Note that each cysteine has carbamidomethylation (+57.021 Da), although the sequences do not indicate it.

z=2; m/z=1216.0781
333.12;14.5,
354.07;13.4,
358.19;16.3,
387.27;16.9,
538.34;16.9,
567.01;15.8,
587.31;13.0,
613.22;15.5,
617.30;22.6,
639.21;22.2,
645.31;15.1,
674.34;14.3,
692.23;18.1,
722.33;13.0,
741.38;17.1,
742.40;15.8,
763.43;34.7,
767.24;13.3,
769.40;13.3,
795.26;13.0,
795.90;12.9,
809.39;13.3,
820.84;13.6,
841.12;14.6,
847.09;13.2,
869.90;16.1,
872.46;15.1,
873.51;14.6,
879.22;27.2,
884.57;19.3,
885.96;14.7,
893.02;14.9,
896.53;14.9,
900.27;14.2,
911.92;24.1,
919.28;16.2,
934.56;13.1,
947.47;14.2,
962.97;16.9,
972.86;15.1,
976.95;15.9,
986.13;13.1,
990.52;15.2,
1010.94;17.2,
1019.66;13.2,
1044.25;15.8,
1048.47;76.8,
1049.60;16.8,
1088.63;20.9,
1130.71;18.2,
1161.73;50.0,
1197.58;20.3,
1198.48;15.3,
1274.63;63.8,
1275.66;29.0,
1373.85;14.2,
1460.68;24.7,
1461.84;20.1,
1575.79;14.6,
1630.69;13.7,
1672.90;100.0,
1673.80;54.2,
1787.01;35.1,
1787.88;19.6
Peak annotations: 333.12 y3, 387.27 b4, 617.30 a6, 645.31 b6, 741.38 b7-H2O, 763.43 y6, 1048.47 y9, 1049.60 y9 isotope, 1161.73 y10, 1274.63 y11, 1275.66 y11 isotope, 1373.85 y12, 1460.68 y13, 1461.84 y13 isotope, 1575.79 y14, 1672.90 y15, 1673.80 y15 isotope, 1787.01 y16, 1787.88 y16 isotope
Shortlist:
  AAMLEENPDSVLIGEVWEDASR: very strong
Modifications: none; Mass error: +1.8 ppm; Intensity explained: 47%; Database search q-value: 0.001; Neutral mass: 2430.142 Da; Residues whose order the peaks leave open: A1-L4, G14-V16, W17-D19, A20-R22

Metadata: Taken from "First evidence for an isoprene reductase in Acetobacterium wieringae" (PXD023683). Sample details: organism: enrichment culture (Acetobacterium wieringae and Comamonas sp.); material: cells; medium: H2/bicarbonate minimal medium; treatment: isoprene; time: 10 days. The digesting enzyme was trypsin. Peptides were fragmented with HCD and the spectra were recorded on Orbitrap Fusion Lumos. Fragment masses are of low resolution, good to about 0.5 m/z.